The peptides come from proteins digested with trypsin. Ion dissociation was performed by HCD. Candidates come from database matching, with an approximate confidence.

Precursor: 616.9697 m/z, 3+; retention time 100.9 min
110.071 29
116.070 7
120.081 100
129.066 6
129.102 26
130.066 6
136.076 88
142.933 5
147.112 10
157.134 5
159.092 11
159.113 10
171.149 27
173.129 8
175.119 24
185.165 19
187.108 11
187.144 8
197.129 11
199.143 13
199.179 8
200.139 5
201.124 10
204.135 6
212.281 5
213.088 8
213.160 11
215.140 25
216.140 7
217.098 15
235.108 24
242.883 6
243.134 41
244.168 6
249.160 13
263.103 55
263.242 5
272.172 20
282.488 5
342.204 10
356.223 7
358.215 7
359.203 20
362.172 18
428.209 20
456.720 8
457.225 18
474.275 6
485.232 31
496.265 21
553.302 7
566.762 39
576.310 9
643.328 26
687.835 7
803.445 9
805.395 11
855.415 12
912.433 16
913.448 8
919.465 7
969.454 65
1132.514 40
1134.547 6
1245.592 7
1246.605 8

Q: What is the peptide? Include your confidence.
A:
1) FDVLEIYGGPDFHSPR	0.99

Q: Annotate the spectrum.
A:
120.08 imm F
136.08 imm Y
969.45 y9
263.10 b2
243.13 internal LE
1132.51 y10
566.76 y10++
485.23 y9++
110.07 imm H
643.33 y5
215.14 internal LE-CO
175.12 y1
235.11 a2
496.27 y4
359.20 y3
272.17 y2
428.21 y7++
185.17 internal VL-CO
362.17 b3
912.43 y8
855.42 y7
213.16 internal VL
342.20 internal VLE
456.72 y8++
1246.61 y11 iso1
213.09 internal PD
687.84 y12++
919.47 b8-H2O
1245.59 y11

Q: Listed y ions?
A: y1, y2, y3, y4, y5, y7, y8, y9, y10, y11 and y12.

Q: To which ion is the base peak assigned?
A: The peak at m/z 120.081 is the ion imm F, which here means the immonium ion of phenylalanine.